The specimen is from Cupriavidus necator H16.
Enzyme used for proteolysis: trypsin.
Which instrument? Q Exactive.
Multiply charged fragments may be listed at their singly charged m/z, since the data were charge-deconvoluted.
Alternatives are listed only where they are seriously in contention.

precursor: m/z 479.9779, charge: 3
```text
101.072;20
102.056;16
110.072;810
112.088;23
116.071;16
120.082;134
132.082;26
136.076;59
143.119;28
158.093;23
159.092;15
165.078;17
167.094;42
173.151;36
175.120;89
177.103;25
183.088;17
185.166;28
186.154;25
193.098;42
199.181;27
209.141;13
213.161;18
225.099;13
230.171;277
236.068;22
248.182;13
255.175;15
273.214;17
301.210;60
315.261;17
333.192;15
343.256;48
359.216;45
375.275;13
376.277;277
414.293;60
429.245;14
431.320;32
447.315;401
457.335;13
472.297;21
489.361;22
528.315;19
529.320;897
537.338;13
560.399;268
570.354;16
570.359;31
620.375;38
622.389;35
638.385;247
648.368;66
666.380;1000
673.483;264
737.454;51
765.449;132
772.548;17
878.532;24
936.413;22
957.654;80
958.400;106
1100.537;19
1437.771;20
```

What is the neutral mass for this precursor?
1436.912 Da, found by subtracting 1.00728 from the m/z and multiplying the difference by 3.

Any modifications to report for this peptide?
Yes, it carries a TMT 6/10/11-plex tag on the N-terminus and a TMT 6/10/11-plex tag on K9.

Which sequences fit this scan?
  [TMT6plex]-ALDHVLIAK[TMT6plex] (almost certain, 99%)

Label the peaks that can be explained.
immonium H (110.072), internal VL-CO (185.166), internal VL (213.161), whole tag (230.171), a_1 (273.214), b_1 (301.210), y_1 (376.277), b_2 (414.293), y_2 (447.315), b_3 (529.320), y_3 (560.399), a_4 (638.385), b_4-H2O (648.368), b_4 (666.380), y_4 (673.483), a_5 (737.454), b_5 (765.449), y_5 (772.548), b_6 (878.532)

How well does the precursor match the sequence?
The error is -0.1 ppm, given a calculated m/z of 479.9780.

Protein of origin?
Glutamate synthase [NADPH] large chain (gltB1, Q0K672), residues 1305 to 1313.